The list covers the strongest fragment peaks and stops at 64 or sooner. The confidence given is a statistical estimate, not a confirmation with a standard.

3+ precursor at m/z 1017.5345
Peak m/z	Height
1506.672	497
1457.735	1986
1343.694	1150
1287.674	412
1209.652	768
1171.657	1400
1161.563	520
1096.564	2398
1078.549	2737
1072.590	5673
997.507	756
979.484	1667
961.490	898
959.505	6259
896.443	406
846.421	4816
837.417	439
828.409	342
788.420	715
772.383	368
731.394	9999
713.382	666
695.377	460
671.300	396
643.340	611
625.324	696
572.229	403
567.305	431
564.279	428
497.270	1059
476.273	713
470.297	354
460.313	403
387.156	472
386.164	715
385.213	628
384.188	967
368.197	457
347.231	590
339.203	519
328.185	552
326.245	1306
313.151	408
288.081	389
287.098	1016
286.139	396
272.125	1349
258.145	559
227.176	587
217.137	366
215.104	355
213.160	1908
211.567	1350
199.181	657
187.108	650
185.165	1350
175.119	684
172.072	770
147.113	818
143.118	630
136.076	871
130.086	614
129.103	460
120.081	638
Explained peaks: y7 731.394, y9 959.505, y10 1072.590, y8 846.421, b12-18 1078.549, b12 1096.564, y14 1457.735, VI internal 213.160, b11-18 979.484, y11 1171.657, VI-28 internal 185.165, VDG internal 272.125, VII internal 326.245, y13 1343.694, b6-18 497.270, NGD internal 287.098, b5-18 384.188, y1 147.113, NG internal 172.072, b13 1209.652, b11 997.507, NGDV internal 386.164, y4 476.273, b7-18 625.324, y7-18 713.382, II-28 internal 199.181, VD-28 internal 187.108, y1-17 130.086, b7 643.340, y3 347.231, II internal 227.176, GVT internal 258.145, IVD internal 328.185, y1-18 129.103, b10 896.443, DGI internal 286.139, VD internal 215.104, y8-18 828.409
Call: AATGTIQN(-17.03)GVTVIVDGINGDVIIDPSAETVK (70%)
Measured neutral mass: 3049.582 Da

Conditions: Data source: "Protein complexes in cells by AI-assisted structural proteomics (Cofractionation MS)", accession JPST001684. The sample was obtained from Bacillus subtilis subsp. subtilis str. 168. The protease here was trypsin. Instrument: Q Exactive.